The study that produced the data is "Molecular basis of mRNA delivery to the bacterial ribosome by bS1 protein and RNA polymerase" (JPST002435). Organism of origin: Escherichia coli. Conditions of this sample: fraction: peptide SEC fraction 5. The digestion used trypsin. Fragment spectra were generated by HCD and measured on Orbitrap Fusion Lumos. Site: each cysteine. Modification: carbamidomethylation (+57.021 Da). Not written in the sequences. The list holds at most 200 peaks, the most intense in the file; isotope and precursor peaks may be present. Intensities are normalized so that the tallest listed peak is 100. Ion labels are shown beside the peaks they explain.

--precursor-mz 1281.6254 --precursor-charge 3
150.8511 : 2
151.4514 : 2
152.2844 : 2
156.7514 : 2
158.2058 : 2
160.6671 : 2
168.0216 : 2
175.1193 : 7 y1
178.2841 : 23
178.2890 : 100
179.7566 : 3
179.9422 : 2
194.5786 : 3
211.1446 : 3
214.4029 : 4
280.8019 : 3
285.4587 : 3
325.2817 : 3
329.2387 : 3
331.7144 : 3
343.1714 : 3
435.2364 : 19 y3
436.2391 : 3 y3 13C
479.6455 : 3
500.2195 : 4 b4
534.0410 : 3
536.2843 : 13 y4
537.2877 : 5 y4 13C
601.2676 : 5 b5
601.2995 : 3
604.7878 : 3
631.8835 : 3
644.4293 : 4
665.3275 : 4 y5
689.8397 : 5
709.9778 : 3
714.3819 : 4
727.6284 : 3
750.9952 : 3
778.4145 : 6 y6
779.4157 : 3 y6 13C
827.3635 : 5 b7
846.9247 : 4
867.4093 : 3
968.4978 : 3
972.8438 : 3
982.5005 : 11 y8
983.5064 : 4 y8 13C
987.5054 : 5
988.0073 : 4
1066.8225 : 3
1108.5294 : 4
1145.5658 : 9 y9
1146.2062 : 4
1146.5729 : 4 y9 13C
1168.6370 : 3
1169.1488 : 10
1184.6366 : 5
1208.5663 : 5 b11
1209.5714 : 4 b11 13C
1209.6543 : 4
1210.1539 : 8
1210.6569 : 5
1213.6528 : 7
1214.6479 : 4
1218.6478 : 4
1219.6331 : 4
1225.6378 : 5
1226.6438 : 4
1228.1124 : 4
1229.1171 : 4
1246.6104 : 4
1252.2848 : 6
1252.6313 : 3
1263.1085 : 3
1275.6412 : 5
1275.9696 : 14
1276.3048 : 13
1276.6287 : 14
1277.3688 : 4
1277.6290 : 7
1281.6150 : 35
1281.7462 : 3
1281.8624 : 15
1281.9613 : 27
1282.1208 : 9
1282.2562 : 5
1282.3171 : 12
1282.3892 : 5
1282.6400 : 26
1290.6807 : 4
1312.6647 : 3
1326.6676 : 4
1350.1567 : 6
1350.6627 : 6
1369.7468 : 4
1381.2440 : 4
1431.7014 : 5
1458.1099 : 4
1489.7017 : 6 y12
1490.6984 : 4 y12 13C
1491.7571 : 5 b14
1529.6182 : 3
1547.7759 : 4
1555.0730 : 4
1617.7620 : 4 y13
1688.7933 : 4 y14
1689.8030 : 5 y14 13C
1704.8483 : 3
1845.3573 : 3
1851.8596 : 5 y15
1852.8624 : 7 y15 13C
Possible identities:
#1 CPIETPEGPNIGLINSLSVYAQTNEYGFLETPYR (confidence 0.99)
Calculated monoisotopic mass: 3841.8509 Da
Explained intensity: 21%
Backbone bonds with an ion: 16 of 33
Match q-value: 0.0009
Source protein: DNA-directed RNA polymerase subunit beta (rpoB, P0A8V4)
Organism: Escherichia coli
Measured neutral mass: 3841.854 Da
Residues whose order the peaks leave open: C1-E4, P6-E7, G8-I11, G12-I14, N15-V19, T23-E25, G27-F28, P32-Y33